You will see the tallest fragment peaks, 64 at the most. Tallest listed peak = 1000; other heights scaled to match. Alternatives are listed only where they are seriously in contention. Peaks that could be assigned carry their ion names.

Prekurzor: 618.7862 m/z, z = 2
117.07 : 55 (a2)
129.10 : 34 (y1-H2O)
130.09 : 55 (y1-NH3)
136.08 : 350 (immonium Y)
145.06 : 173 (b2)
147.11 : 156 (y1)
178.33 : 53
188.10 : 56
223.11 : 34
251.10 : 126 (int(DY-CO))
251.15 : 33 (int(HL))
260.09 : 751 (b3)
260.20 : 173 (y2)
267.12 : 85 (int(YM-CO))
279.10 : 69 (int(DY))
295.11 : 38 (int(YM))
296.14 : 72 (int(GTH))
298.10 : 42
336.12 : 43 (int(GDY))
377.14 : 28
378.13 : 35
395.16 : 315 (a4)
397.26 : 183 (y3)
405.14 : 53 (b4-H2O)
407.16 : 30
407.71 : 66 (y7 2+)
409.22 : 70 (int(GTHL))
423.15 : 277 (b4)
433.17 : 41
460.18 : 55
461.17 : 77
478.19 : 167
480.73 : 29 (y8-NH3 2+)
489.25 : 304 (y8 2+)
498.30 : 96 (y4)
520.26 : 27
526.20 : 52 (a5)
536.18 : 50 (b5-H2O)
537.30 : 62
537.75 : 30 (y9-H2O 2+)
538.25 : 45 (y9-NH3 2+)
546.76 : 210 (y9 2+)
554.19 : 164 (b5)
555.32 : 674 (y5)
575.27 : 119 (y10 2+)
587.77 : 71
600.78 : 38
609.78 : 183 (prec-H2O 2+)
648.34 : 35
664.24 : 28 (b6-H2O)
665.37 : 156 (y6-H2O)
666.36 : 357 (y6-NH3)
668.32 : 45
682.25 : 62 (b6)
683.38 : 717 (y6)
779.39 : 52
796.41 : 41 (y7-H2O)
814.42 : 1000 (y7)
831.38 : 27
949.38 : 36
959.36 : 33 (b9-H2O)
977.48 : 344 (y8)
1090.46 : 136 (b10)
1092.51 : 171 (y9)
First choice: SGDYMQGTHLK 99%
PTMs: none
Elemental formula: C52H81N15O18S
Calculated monoisotopic mass: 1235.5605 Da
Explained intensity: 89%
Specificity: one end was not made by the enzyme
Residues the ladder does not order: none

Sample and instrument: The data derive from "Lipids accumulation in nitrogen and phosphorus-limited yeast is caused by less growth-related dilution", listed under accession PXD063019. Organisms in this study: Yarrowia lipolytica and Rhodotorula toruloides. The sample: strain: IFO0880; material: cells; method: label-free data-dependent acquisition, Orbitrap Fusion Lumos. Digestion of the proteins employed trypsin. Fragmentation method: HCD.